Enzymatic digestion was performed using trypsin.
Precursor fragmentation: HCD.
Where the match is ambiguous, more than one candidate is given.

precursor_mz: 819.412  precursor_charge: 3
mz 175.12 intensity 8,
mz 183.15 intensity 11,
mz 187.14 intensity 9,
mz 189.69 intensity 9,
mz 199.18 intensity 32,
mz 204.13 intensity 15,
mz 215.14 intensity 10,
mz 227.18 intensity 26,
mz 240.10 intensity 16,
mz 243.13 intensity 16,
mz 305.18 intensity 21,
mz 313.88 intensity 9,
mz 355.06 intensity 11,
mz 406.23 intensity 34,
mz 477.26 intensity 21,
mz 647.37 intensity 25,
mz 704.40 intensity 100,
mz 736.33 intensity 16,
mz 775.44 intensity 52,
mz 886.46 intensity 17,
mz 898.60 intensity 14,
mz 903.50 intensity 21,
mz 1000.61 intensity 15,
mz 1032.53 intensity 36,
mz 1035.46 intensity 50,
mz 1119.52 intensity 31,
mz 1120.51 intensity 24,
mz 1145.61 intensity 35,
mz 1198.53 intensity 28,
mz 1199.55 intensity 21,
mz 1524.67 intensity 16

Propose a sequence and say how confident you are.
LLYECNPMAYIIEQAGGLATTGK
Assignment confidence: 0.99

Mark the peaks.
204.13,y2
305.18,y3
406.23,y4
477.26,y5
647.37,y7
704.40,y8
775.44,y9
903.50,y10
1032.53,y11
1145.61,y12
227.18,b2
736.33,b6
1035.46,b9
1198.53,b10
886.46,y10-NH3
199.18,a2
215.14,int(IE-CO)
243.13,int(IE)

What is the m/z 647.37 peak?
At m/z 647.37 the ion is y7, which denotes the last 7 residues (GLATTGK), charge 1+.

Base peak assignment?
The peak at m/z 704.40 comes from y8, that is, the last 8 residues (GGLATTGK), charge 1+.